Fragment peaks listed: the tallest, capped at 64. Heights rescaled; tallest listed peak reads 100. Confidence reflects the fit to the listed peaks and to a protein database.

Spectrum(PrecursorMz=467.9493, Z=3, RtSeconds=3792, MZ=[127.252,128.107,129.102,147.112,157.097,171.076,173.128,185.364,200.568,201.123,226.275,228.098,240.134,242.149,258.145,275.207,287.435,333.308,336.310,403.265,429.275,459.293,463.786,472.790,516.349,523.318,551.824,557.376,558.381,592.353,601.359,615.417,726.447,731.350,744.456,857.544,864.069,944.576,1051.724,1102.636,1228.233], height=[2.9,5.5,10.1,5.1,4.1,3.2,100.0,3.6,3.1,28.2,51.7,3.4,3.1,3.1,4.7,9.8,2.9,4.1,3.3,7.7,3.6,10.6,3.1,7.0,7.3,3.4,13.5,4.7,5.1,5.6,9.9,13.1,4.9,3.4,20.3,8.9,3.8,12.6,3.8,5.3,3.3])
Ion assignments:
| m/z | ion |
|---|---|
| 129.102 | y_1-H2O |
| 147.112 | y_1 |
| 157.097 | int VG |
| 173.128 | a_2 |
| 201.123 | b_2 |
| 240.134 | int VGT-H2O |
| 242.149 | int IQ |
| 258.145 | int VGT |
| 275.207 | y_2 |
| 403.265 | y_3 |
| 429.275 | y_7 2+ |
| 463.786 | y_8-H2O 2+ |
| 472.790 | y_8 2+ |
| 516.349 | y_4 |
| 523.318 | y_9 2+ |
| 551.824 | y_10 2+ |
| 592.353 | y_11-H2O 2+ |
| 601.359 | y_11 2+ |
| 615.417 | y_5 |
| 726.447 | y_6-H2O |
| 744.456 | y_6 |
| 857.544 | y_7 |
| 944.576 | y_8 |
| 1102.636 | y_10 |
Best hit: SIVGTSLEVIQKK (firm, 99%)
PTMs: none
Monoisotopic mass: 1400.8239 Da
Precursor mass error: +1.6 ppm
Backbone bonds with an ion: 11 of 12
Source protein: Large ribosomal subunit protein eL24-related N-terminal domain-containing protein (CHLRE_09g391097v5, A0A2K3DE61)
Protein positions: 108-120

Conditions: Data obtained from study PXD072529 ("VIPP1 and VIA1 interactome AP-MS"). The study covers Synechocystis sp. PCC 6803 and Chlamydomonas reinhardtii. Recorded for this sample: extract: co-immunoprecipitation eluate, in-gel trypsin digest. The peptides result from digestion with trypsin. Fragmentation type: HCD.